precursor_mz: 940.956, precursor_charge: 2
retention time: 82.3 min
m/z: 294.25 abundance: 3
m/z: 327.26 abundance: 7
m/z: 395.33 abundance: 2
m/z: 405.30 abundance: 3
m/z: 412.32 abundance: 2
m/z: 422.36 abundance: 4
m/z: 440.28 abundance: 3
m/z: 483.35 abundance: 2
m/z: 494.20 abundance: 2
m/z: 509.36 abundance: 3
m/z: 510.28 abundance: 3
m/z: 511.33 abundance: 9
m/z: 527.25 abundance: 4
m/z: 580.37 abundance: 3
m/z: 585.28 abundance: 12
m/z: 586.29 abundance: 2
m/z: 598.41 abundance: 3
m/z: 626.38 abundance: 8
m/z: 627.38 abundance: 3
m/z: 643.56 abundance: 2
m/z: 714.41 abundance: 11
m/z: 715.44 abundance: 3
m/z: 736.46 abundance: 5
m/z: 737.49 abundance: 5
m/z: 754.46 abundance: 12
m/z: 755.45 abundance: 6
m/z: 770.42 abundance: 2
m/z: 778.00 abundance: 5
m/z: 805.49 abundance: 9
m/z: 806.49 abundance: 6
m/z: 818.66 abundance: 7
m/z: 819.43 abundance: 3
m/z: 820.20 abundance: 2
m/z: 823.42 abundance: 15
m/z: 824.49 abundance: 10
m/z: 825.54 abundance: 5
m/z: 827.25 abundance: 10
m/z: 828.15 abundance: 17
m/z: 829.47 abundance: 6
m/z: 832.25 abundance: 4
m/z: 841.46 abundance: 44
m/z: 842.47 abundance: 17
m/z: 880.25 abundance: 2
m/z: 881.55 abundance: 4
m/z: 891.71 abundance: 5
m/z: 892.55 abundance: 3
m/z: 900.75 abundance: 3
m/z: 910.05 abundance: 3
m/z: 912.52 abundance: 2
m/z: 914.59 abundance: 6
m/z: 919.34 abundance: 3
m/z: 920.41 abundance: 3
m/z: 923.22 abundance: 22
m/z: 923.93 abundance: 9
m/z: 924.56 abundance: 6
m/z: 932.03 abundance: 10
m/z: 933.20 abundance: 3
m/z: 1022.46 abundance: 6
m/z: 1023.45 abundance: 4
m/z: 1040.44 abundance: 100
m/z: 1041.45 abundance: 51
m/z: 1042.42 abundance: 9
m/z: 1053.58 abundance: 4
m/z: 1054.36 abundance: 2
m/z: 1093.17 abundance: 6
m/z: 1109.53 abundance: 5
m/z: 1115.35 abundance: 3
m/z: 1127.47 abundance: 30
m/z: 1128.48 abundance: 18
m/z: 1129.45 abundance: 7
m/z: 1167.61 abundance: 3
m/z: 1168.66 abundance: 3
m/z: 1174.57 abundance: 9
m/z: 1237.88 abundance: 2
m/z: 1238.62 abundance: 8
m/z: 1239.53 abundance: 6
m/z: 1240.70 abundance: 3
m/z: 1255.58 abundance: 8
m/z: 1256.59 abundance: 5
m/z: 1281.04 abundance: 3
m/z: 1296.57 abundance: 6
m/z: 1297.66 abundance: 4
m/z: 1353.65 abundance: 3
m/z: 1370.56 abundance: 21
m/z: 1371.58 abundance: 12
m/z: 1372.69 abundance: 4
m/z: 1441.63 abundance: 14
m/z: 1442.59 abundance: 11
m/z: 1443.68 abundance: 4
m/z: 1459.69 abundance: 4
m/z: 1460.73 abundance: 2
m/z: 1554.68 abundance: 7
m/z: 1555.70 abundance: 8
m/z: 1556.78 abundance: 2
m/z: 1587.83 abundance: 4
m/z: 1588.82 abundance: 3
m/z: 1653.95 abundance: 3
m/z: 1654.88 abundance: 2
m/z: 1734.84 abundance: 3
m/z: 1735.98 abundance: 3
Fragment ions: 294.25 y2 +FK | 585.28 y4 +YQ | 714.41 y5 +E | 1040.44 y8 +PN[+0.9840]N | 1127.47 y9 +S | 1255.58 y10 +Q | 1370.56 y11 +D | 1441.63 y12 +A | 1554.68 y13 +L | 778.00 y13(2+) | 827.25 y14(2+) +V | 327.26 b3 +VQV | 440.28 b4 +L | 511.33 b5 +A | 626.38 b6 +D | 754.46 b7 +Q | 841.46 b8 +S | 1053.58 b10 +PN[+0.9840] | 1167.61 b11 +N | 1296.57 b12 +E | 1459.69 b13 +Y | 1587.83 b14 +Q | 1734.84 b15 +F | 405.30 y3-NH3 | 1022.46 y8-H2O | 1109.53 y9-H2O | 1353.65 y11-NH3 | 494.20 b5-NH3 | 736.46 b7-H2O | 737.49 b7-NH3 | 823.42 b8-H2O | 920.41 b9-H2O | 412.32 a4 | 483.35 a5 | 598.41 a6 | 932.03 precursor-H2O(2+) | 586.29 y4 isotope | 627.38 b6 isotope | 715.44 y5 isotope | 755.45 b7 isotope | 842.47 b8 isotope | 1041.45 y8 isotope | 1128.48 y9 isotope | 1256.59 y10 isotope | 1297.66 b12 isotope | 1371.58 y11 isotope | 1460.73 b13 isotope | 1555.70 y13 isotope | 1588.82 b14 isotope | 1735.98 b15 isotope
First choice: VQVLADQSPN[+0.9840]NEYQFK
How sure: favoured
Other candidates: VQVLADQSPNN[+0.9840]EYQFK - outside chance
Localization is not certain.
Measured neutral mass: 1879.897 Da

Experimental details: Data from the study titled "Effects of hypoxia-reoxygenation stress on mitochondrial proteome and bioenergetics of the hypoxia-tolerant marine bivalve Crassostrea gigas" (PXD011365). The origin of the sample is Magallana gigas. Sample details: material: gill mitochondria; extract: phosphoprotein-enriched mitochondrial proteins. The proteins were cleaved with trypsin. Which fragmentation method? CID. Fragment tolerance: 0.5 m/z.